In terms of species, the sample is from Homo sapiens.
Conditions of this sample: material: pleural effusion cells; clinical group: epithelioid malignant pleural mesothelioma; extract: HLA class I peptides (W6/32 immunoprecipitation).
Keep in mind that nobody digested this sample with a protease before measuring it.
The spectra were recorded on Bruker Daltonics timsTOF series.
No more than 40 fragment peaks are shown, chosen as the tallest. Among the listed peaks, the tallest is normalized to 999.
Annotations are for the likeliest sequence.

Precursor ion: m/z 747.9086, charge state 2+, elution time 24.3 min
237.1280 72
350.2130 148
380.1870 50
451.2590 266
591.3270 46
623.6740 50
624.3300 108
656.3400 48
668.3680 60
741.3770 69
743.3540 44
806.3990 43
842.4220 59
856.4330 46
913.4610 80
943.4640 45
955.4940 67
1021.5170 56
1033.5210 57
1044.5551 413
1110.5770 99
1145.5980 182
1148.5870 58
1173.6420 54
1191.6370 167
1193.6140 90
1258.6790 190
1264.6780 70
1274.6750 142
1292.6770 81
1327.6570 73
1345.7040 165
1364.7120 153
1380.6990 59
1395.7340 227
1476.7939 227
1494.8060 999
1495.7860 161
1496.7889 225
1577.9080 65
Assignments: 1044.5551 = y10+, 1145.5980 = y11+, 1258.6790 = y12+, 1395.7340 = y13+, 237.1280 = b2+, 350.2130 = b3+, 451.2590 = b4+, 806.3990 = b7+, 1021.5170 = b9+, 1191.6370 = b11+, 1292.6770 = b12+, 1173.6420 = b11-H2O+, 1274.6750 = b12-H2O+, 1345.7040 = b13-H2O+, 1264.6780 = a12+, 1494.8060 = precursor+, 1495.7860 = precursor+ 13C, 1496.7889 = precursor+ 13C2
Interpretation: VHLTPEEKSAVTAL (confidence 0.99)
Modifications: none
Calculated monoisotopic mass: 1493.8090 Da
Error: -4.2 ppm
Share of listed intensity explained: 69%
Bond coverage: 8 of 13
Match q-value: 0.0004
Species: Homo sapiens
Measured neutral mass: 1493.803 Da
Stretches of unproven order: P5-E7, K8-S9, A10-V11, A13-L14